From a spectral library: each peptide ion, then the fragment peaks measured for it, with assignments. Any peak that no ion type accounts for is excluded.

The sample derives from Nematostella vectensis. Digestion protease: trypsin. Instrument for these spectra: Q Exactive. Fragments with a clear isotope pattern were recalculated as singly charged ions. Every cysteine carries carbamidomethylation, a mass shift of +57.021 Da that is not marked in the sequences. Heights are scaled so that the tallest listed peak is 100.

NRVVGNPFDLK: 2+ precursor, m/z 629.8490
{120.081, 3} <imm F>,
{129.102, 22} <y1-H2O>,
{130.086, 10} <y1-NH3>,
{147.113, 18} <y1>,
{260.197, 24} <y2>,
{360.155, 8} <int. PFD>,
{375.224, 3} <y3>,
{619.345, 3} <y5>,
{621.333, 4} <precursor-NH3++>,
{640.352, 16} <b6>,
{790.414, 3} <y7>,
{999.499, 37} <b9>,
{1112.583, 5} <b10>,
{1258.689, 100} <precursor>
Probability correct: 0.99